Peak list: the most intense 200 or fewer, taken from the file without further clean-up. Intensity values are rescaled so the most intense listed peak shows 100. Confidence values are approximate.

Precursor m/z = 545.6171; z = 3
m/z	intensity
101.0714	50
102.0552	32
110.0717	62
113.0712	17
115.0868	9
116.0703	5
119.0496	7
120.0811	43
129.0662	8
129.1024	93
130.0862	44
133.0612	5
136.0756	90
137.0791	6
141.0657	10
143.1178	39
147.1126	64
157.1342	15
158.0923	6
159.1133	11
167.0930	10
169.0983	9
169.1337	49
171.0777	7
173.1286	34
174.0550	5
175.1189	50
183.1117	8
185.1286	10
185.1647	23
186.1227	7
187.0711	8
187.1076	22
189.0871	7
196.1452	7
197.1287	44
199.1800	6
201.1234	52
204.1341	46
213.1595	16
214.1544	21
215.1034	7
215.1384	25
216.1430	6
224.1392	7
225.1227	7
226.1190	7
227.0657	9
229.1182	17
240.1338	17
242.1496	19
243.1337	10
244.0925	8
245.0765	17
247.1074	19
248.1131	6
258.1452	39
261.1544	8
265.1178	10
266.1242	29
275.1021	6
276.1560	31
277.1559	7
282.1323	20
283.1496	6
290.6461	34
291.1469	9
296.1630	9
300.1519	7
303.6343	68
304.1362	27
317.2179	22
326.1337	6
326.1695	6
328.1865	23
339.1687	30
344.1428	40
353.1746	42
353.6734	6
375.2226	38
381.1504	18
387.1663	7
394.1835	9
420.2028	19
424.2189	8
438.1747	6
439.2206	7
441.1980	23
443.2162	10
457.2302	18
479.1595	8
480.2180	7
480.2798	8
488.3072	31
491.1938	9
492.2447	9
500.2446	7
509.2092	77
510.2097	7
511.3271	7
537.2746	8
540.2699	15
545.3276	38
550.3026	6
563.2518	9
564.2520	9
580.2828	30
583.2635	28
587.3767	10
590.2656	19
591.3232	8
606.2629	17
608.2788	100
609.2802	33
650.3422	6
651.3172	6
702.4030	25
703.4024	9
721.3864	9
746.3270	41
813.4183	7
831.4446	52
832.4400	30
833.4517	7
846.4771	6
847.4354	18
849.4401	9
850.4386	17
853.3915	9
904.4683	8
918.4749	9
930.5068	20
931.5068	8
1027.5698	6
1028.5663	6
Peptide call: AGHQDVPVEDVIVEK (99%)
Modifications: none
Error: -1.0 ppm
Share of listed intensity explained: 41%
Bond coverage: 13 of 14
Labelled peaks: a(2) 101.0714 | imm(E) 102.0552 | imm(H) 110.0717 | b(2) 129.0662 | y(1)-H2O 129.1024 | y(1)-NH3 130.0862 | y(1) 147.1126 | y(2)-H2O 258.1452 | b(3) 266.1242 | y(2) 276.1560 | internal VED-H2O 326.1337 | internal PVE 326.1695 | internal DVI 328.1865 | internal VED 344.1428 | y(3) 375.2226 | internal HQD 381.1504 | b(4) 394.1835 | internal GHQD 438.1747 | internal PVED 441.1980 | internal VEDV 443.2162 | internal EDVI 457.2302 | internal HQDV 480.2180 | y(4) 488.3072 | b(5) 509.2092 | b(5) isotope 510.2097 | internal PVEDV 540.2699 | a(6) 580.2828 | y(5) 587.3767 | b(6)-H2O 590.2656 | b(6) 608.2788 | b(6) isotope 609.2802 | y(6) 702.4030 | y(6) isotope 703.4024 | y(7) 831.4446 | y(8) 930.5068 | y(8) isotope 931.5068 | y(9) 1027.5698 | y(9) isotope 1028.5663

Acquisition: Digest: trypsin. The instrument was Q Exactive HF, and the fragmentation method was HCD.